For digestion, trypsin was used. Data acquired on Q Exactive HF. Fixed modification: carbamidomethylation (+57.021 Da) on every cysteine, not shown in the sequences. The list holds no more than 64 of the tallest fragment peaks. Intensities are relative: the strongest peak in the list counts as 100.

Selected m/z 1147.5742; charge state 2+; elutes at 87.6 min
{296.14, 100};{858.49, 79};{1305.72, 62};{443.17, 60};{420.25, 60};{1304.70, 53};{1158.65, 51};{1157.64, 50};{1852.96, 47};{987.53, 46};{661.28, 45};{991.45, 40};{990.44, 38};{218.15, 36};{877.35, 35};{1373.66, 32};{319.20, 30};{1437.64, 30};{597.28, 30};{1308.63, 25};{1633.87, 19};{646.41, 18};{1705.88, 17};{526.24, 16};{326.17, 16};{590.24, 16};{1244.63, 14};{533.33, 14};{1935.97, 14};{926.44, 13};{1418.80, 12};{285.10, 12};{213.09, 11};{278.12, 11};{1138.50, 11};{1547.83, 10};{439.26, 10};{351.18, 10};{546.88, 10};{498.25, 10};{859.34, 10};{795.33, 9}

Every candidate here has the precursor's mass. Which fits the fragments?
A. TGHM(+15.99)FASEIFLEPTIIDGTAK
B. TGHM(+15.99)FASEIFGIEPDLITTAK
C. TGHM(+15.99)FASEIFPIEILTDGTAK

Select B (TGHM(+15.99)FASEIFGIEPDLITTAK).

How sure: 99%
Marked peaks: {"213.09": "internal PD", "218.15": "y2+", "278.12": "b3-H2O+", "285.10": "internal HM(+15.99)", "296.14": "b3+", "319.20": "y3+", "326.17": "internal PDL", "420.25": "y4+", "443.17": "b4+", "526.24": "b5-CH4SO+", "533.33": "y5+", "590.24": "b5+", "597.28": "b6-CH4SO+", "646.41": "y6+", "661.28": "b6+", "858.49": "y8+", "859.34": "b8-H2O+", "877.35": "b8+", "926.44": "b9-CH4SO+", "987.53": "y9+", "990.44": "b9+", "991.45": "b9+ iso1", "1157.64": "y11+", "1304.70": "y12+", "1633.87": "y15+"}